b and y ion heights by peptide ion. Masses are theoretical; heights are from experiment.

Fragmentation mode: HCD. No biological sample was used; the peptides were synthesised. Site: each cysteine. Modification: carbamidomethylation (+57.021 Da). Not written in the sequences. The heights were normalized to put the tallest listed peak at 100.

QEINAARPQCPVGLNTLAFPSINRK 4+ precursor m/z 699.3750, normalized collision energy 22
- ion 258.108: 31 "b2"
- ion 357.716: 23 "y6^2"
- ion 371.193: 15 "b3"
- ion 431.251: 15 "y7^2"
- ion 542.982: 23 "y15^3"
- ion 630.857: 8 "y11^2"
- ion 671.363: 15 "y18^3"
- ion 714.426: 62 "y6"
- ion 715.909: 31 "y13^2"
- ion 723.397: 38 "y19^3"
- ion 747.076: 100 "y20^3"
- ion 770.755: 54 "y21^3"
- ion 808.769: 100 "y22^3"
- ion 813.970: 69 "y15^2"
- ion 846.464: 69 "y23^3"
- ion 861.494: 15 "y7"
- ion 875.439: 8 "b16^2"
- ion 889.478: 8 "y24^3"
- ion 932.531: 23 "y8"
- ion 1006.541: 8 "y18^2"

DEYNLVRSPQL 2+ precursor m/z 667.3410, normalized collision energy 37
- ion 132.102: 6 "y1"
- ion 245.077: 72 "b2"
- ion 260.160: 4 "y2"
- ion 357.213: 22 "y3"
- ion 408.140: 13 "b3"
- ion 444.245: 10 "y4"
- ion 522.183: 11 "b4"
- ion 600.346: 55 "y5"
- ion 635.267: 13 "b5"
- ion 699.415: 100 "y6"
- ion 734.336: 3 "b6"
- ion 812.499: 52 "y7"
- ion 890.437: 14 "b7"
- ion 926.542: 73 "y8"
- ion 977.469: 11 "b8"
- ion 1089.605: 27 "y9"
- ion 1202.580: 5 "b10"

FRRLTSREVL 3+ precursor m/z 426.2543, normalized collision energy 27
- ion 132.102: 100 "y1"
- ion 230.643: 52 "b3^2"
- ion 231.170: 9 "y2"
- ion 381.224: 9 "b6^2"
- ion 459.275: 17 "b7^2"
- ion 460.278: 4 "b3"
- ion 487.293: 35 "y8^2"
- ion 523.796: 9 "b8^2"
- ion 573.331: 9 "b9^2"
- ion 603.346: 48 "y5"
- ion 704.394: 39 "y6"
- ion 817.478: 26 "y7"

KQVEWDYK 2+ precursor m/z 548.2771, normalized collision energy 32
- ion 147.113: 32 "y1"
- ion 257.161: 7 "b2"
- ion 310.176: 100 "y2"
- ion 356.229: 9 "b3"
- ion 425.203: 16 "y3"
- ion 475.224: 4 "b7^2"
- ion 485.272: 5 "b4"
- ion 611.282: 25 "y4"
- ion 671.351: 4 "b5"
- ion 740.325: 23 "y5"
- ion 786.378: 40 "b6"
- ion 839.393: 53 "y6"
- ion 949.441: 16 "b7"
- ion 967.452: 31 "y7"

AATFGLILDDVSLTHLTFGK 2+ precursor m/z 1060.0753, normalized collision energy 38
- ion 143.081: 26 "b2"
- ion 147.113: 19 "y1"
- ion 204.134: 54 "y2"
- ion 244.129: 72 "b3"
- ion 351.203: 46 "y3"
- ion 448.219: 40 "b5"
- ion 452.250: 82 "y4"
- ion 561.303: 47 "b6"
- ion 565.334: 47 "y5"
- ion 674.387: 5 "b7"
- ion 702.393: 100 "y6"
- ion 803.441: 63 "y7"
- ion 916.525: 23 "y8"
- ion 1003.557: 49 "y9"
- ion 1102.625: 32 "y10"
- ion 1217.652: 24 "y11"
- ion 1332.679: 40 "y12"
- ion 1445.763: 60 "y13"
- ion 1558.848: 23 "y14"

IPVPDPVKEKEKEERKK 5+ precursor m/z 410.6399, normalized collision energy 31
- ion 147.113: 11 "y1"
- ion 211.144: 10 "b2"
- ion 216.158: 2 "y3^2"
- ion 275.208: 3 "y2"
- ion 280.679: 7 "y4^2"
- ion 310.213: 6 "b3"
- ion 358.880: 1 "y8^3"
- ion 407.265: 2 "b4"
- ion 431.309: 4 "y3"
- ion 444.593: 12 "y10^3"
- ion 454.266: 5 "b12^3"
- ion 473.769: 6 "y7^2"
- ion 477.616: 13 "y11^3"
- ion 497.280: 2 "b13^3"
- ion 509.967: 100 "y12^3"
- ion 522.292: 7 "b5"
- ion 537.817: 10 "y8^2"
- ion 548.309: 12 "y13^3"
- ion 560.352: 8 "y4"
- ion 580.660: 78 "y14^3"
- ion 602.338: 19 "y9^2"
- ion 613.683: 5 "y15^3"
- ion 619.345: 2 "b6"
- ion 666.386: 41 "y10^2"
- ion 689.394: 9 "y5"
- ion 715.920: 14 "y11^2"
- ion 764.446: 76 "y12^2"
- ion 817.489: 6 "y6"
- ion 821.960: 15 "y13^2"
- ion 870.486: 2 "y14^2"
- ion 946.532: 4 "y7"
- ion 1074.627: 2 "y8"
- ion 1203.669: 2 "y9"

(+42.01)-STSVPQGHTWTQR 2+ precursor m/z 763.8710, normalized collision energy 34
- ion 175.119: 5 "y1"
- ion 231.098: 2 "b2"
- ion 303.178: 2 "y2"
- ion 318.130: 15 "b3"
- ion 404.225: 4 "y3"
- ion 414.709: 2 "y6^2"
- ion 443.220: 1 "y7^2"
- ion 507.249: 3 "y8^2"
- ion 555.776: 44 "y9^2"
- ion 590.305: 7 "y4"
- ion 605.310: 3 "y10^2"
- ion 691.352: 10 "y5"
- ion 828.411: 6 "y6"
- ion 885.433: 18 "y7"
- ion 1013.491: 7 "y8"
- ion 1110.544: 100 "y9"
- ion 1209.612: 2 "y10"
- ion 1296.644: 1 "y11"

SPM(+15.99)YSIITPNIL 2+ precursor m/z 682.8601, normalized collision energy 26
- ion 132.102: 10 "y1"
- ion 185.092: 3 "b2"
- ion 245.186: 20 "y2"
- ion 332.127: 4 "b3"
- ion 359.229: 3 "y3"
- ion 456.282: 74 "y4"
- ion 495.191: 15 "b4"
- ion 557.329: 43 "y5"
- ion 582.223: 16 "b5"
- ion 695.307: 32 "b6"
- ion 808.391: 63 "b7"
- ion 909.439: 100 "b8"
- ion 1006.491: 3 "b9"
- ion 1120.534: 99 "b10"
- ion 1233.618: 4 "b11"

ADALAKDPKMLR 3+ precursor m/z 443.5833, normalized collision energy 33
- ion 175.119: 15 "y1"
- ion 187.071: 16 "b2"
- ion 258.108: 23 "b3"
- ion 274.173: 4 "y4^2"
- ion 288.203: 6 "y2"
- ion 322.699: 100 "y5^2"
- ion 371.193: 10 "b4"
- ion 380.213: 1 "y6^2"
- ion 419.243: 59 "y3"
- ion 442.230: 6 "b5"
- ion 444.260: 5 "y7^2"
- ion 479.779: 13 "y8^2"
- ion 536.321: 7 "y9^2"
- ion 547.338: 53 "y4"
- ion 571.839: 7 "y10^2"
- ion 629.353: 5 "y11^2"
- ion 644.391: 33 "y5"
- ion 685.352: 30 "b7"
- ion 759.418: 9 "y6"
- ion 887.513: 3 "y7"
- ion 958.550: 3 "y8"

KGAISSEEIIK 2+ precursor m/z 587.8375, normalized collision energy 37
- ion 147.113: 97 "y1"
- ion 186.124: 12 "b2"
- ion 257.161: 20 "b3"
- ion 260.197: 65 "y2"
- ion 370.245: 28 "b4"
- ion 373.281: 20 "y3"
- ion 401.701: 1 "b8^2"
- ion 457.277: 10 "b5"
- ion 502.324: 16 "y4"
- ion 544.309: 7 "b6"
- ion 631.366: 6 "y5"
- ion 673.352: 28 "b7"
- ion 718.398: 13 "y6"
- ion 802.394: 100 "b8"
- ion 805.430: 45 "y7"
- ion 915.478: 51 "b9"
- ion 918.514: 14 "y8"
- ion 989.551: 12 "y9"
- ion 1028.562: 9 "b10"
- ion 1046.573: 36 "y10"

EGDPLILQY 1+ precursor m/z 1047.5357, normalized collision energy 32
- ion 302.098: 13 "b3"
- ion 310.140: 11 "y2"
- ion 399.151: 10 "b4"
- ion 423.224: 4 "y3"
- ion 512.235: 72 "b5"
- ion 536.308: 2 "y4"
- ion 625.319: 100 "b6"
- ion 738.403: 34 "b7"
- ion 746.445: 8 "y6"
- ion 866.462: 9 "b8"